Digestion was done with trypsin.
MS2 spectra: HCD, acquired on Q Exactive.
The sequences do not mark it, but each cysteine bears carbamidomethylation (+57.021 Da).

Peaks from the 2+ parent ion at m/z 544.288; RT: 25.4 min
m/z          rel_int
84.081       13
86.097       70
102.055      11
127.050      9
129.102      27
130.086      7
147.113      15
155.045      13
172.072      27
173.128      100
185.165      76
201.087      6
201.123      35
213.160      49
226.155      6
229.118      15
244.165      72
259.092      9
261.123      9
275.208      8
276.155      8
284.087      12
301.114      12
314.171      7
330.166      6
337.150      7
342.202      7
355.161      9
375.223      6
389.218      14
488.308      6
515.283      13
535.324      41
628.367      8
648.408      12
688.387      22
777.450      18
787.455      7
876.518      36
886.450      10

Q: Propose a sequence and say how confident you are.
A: GNEVAELVEK, probability 99%

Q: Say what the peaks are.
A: 84.081 = imm. K-17; 86.097 = imm. L/I; 102.055 = imm. E; 129.102 = y1-18; 130.086 = y1-17; 147.113 = y1; 155.045 = b2-17; 172.072 = b2; 276.155 = y2; 284.087 = b3-17; 301.114 = b3; 314.171 = int. AEL; 342.202 = int. ELV; 375.223 = y3; 488.308 = y4; 688.387 = y6; 787.455 = y7
Further peaks fit a co-eluting peptide: VLVEIPYKK/2 at m/z 544.84, with 213.160 = b2; 275.208 = y2; 535.324 = y4; 648.408 = y5; 777.450 = y6; 876.518 = y7